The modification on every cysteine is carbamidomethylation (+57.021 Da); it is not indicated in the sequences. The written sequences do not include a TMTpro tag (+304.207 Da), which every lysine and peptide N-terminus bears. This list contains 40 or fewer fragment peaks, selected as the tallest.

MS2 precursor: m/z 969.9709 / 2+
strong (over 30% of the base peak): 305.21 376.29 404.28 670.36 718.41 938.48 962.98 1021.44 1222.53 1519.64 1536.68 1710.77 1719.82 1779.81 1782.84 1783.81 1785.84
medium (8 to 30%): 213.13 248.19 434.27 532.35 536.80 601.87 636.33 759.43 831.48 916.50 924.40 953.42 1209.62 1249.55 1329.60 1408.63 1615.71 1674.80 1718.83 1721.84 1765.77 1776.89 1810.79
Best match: VQGELSESNCGAMPR
Certainty: high
Modified residues: only the fixed ones
Formula: C72[13C]7H132N22[15N]2O28S2
Precursor error: +0.6 ppm
Explained intensity: 24%
Bonds covered: 5 of 14
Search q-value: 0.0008
Protein: Contactin-associated protein 1 (CNTNAP1, P78357)
Location: 1241-1255
Peak labels:
m/z 1021.44: y(9)+
m/z 404.28: b(1)+
m/z 532.35: b(2)+
m/z 718.41: b(4)+
m/z 831.48: b(5)+
m/z 376.29: a(1)+
m/z 305.21: whole tag

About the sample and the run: Sample from Homo sapiens. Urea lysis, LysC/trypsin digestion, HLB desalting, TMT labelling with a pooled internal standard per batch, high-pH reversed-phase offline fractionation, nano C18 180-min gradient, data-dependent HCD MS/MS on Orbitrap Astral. Conditions of this sample: run type: fraction series; material: spinal cord tissue; extract: high-pH reversed-phase peptide fraction; fraction: 49. Protein digestion was performed with trypsin. Mass spectrometer Orbitrap Astral, fragmentation HCD.